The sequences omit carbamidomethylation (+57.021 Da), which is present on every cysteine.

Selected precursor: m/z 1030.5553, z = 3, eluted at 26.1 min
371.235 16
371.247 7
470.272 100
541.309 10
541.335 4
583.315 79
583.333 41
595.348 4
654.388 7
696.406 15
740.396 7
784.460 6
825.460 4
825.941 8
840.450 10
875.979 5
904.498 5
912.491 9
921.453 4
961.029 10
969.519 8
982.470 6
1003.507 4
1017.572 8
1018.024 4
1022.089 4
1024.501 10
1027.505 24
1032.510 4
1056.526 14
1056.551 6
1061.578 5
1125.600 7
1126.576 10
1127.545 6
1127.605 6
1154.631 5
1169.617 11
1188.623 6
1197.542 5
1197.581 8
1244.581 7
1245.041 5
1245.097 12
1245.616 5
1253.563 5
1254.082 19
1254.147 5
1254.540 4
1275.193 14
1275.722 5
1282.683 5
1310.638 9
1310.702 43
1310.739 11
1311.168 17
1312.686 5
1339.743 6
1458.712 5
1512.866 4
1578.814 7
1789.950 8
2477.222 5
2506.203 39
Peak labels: {"470.27": "y4", "541.31": "y5", "654.39": "y6", "740.40": "b12^2", "825.46": "b14^2", "840.45": "y8", "875.98": "b15^2", "961.03": "b17^2", "969.52": "y9", "1017.57": "b18^2", "1056.53": "y10", "1125.60": "b20^2", "1169.62": "y11", "1275.19": "b23^2", "1282.68": "y12", "1310.70": "b24^2", "1339.74": "y13", "1578.81": "b13", "1789.95": "b16-H2O"}
Interpretation: TTHHLFQPLLYQVATGIISEGEIAPPTR, 0.90
Matched intensity: 38%
Measured neutral mass: 3088.644 Da
Residues whose order the peaks leave open: T1-Q12, G21-E22, P25-R28

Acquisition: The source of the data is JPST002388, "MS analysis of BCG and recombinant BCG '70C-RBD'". Sample conditions: organism: Mycobacterium bovis BCG; medium: Sauton medium; extract: SDS-PAGE gel band, in-gel trypsin digest. Protease used: trypsin. For these measurements the instrument was TripleTOF 5600.